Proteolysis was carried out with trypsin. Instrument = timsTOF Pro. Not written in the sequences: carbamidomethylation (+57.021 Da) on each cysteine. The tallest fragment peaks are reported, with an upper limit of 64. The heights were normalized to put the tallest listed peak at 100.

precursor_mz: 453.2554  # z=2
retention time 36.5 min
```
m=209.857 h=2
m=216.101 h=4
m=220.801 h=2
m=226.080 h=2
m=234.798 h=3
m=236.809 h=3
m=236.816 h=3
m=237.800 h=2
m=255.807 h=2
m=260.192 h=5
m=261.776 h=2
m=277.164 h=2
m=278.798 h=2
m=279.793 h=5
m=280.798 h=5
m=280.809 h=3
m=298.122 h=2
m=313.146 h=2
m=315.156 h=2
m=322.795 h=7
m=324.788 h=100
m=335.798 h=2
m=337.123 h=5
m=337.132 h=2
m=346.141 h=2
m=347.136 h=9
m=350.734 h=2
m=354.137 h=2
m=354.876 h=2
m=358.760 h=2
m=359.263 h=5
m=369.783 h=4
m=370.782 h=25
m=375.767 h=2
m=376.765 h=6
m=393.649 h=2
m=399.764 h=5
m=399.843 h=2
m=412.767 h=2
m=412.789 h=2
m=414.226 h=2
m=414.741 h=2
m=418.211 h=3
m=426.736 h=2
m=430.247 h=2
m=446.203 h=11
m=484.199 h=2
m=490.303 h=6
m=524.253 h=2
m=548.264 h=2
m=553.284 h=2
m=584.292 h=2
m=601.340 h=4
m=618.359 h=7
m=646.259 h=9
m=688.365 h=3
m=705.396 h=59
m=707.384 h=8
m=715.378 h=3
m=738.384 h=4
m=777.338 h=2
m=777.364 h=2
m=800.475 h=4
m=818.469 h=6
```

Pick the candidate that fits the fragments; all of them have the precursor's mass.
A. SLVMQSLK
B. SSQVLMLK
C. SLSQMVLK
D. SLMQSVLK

Selected: C, SLSQMVLK. Matching b and y ions: 3 for A, 2 for B, 6 for C and 4 for D.

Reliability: high
Labelled peaks: 260.19 -> y2, 347.14 -> internal-SQM, 359.26 -> y3, 446.20 -> internal-SQMV, 490.30 -> y4, 601.34 -> y5-NH3, 618.36 -> y5, 688.37 -> y6-NH3, 705.40 -> y6, 800.48 -> y7-H2O, 818.47 -> y7